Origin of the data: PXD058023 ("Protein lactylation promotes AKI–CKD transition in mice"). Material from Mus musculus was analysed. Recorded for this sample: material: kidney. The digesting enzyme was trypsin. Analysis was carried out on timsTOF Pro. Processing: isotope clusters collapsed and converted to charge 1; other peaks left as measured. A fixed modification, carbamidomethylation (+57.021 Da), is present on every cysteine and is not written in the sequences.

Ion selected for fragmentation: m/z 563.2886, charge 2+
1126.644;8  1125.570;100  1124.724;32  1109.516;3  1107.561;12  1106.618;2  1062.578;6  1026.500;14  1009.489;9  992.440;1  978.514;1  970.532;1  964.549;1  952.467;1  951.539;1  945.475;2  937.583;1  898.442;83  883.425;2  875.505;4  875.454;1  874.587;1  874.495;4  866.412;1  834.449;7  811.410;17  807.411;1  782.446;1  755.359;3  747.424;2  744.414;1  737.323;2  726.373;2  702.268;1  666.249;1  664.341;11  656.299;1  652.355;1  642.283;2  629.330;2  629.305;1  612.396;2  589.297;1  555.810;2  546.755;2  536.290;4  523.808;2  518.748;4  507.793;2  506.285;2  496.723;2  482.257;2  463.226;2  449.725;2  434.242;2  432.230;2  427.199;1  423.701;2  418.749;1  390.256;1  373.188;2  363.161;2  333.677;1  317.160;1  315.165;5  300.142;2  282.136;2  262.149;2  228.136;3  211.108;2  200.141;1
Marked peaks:
1125.570 precursor
898.442 y6
811.410 y5
1026.500 y7
664.341 y4
834.449 y6-CH4SO
315.165 b3
536.290 y3
228.136 b2
737.323 b6
449.725 y6²⁺
211.108 b2-NH3
200.141 a2
Likeliest peptide: VQSFQM[+15.9949]K[+86.0368]R, probability 90%
PTMs: oxidation on M6 and hydroxyisobutyrylation on K7; Precursor mass error: -1.9 ppm; Matched intensity: 61%; Backbone bonds with an ion: 6 of 7; Order taken from the database: K7-R8